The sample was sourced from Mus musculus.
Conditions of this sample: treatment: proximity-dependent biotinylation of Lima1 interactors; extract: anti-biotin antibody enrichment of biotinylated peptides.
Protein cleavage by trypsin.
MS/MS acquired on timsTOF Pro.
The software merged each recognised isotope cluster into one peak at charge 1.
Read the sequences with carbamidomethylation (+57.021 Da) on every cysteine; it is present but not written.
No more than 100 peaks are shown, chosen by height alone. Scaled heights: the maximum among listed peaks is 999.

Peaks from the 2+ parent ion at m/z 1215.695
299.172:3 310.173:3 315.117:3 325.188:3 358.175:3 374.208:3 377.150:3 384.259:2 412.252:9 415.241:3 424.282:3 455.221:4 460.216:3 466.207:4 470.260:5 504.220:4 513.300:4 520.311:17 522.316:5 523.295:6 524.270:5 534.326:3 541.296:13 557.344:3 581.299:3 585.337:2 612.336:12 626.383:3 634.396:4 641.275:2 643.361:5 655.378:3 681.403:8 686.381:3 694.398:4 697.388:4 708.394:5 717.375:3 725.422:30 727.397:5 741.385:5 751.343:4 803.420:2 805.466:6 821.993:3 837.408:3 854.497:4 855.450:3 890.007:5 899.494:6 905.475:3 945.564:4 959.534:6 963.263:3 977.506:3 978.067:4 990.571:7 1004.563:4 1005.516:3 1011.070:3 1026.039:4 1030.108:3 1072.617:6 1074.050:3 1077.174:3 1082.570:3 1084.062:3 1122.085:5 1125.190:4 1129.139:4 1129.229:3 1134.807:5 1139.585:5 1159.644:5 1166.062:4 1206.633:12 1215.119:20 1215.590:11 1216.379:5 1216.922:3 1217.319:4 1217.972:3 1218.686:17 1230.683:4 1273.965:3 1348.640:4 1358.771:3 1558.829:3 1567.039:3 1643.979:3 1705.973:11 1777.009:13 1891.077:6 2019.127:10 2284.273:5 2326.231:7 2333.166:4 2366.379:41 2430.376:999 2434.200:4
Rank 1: ANLLEIAPHLSAPLPIM[+15.9949]LPLYK
Confidence: 0.60
Not ruled out: none
Peak labels: y2 +YK (310.173); y4 +PL (520.311); y8 (990.571); y12 (1358.771); y15 +PHL (1705.973); y16 +A (1777.009); y17^2 +I (945.564); y18 +E (2019.127); b3 +ANL (299.172); b4 +L (412.252); b5 +E (541.296); b7 +IA (725.422); b9 +PH (959.534); b10 +L (1072.617); b11 +S (1159.644); b12 +A (1230.683); b17^2 (899.494); b19^2 +LP (1004.563); b21 +LY (2284.273); b5-H2O (523.295); b5-NH3 (524.270); b7-NH3 (708.394); b13-H2O^2 (655.378); a4 (384.259); a5 (513.300); prec (2430.376)